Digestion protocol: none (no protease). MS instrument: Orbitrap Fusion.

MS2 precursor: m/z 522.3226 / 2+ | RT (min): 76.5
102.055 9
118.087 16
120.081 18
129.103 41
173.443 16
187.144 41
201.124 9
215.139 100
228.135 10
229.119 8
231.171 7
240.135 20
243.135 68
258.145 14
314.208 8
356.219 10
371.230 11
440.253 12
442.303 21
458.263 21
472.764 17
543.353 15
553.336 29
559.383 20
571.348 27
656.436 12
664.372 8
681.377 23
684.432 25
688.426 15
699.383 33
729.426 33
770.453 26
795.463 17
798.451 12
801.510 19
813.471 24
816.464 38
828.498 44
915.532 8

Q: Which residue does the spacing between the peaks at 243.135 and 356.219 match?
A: Delta = 113.084; match: leucine or isoleucine (L/I) (residue mass 113.084).

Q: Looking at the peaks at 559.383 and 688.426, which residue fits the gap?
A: The gap equals 129.043 and corresponds to glutamate (E), which has a residue mass of 129.043.

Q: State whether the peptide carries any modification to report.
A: No, none to report.

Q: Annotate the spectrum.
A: y1 = 118.087 | y2 = 231.171 | y5 = 559.383 | y6 = 688.426 | y7 = 801.510 | b2 = 243.135 | b3 = 356.219 | b7 = 813.471 | b7-H2O = 795.463 | a2 = 215.139 | internal SLL = 314.208 | internal IEK = 371.230 | internal KSLL = 442.303 | internal IEKS = 458.263 | imm E = 102.055

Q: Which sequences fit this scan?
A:
- LEIEKSLLV: 95%

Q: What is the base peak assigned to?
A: m/z 215.139 is a2: the first 2 residues (LE), charge 1+, minus CO.

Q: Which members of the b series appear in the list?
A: b2, b3 and b7.

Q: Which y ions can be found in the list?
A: y1, y2, y5, y6 and y7.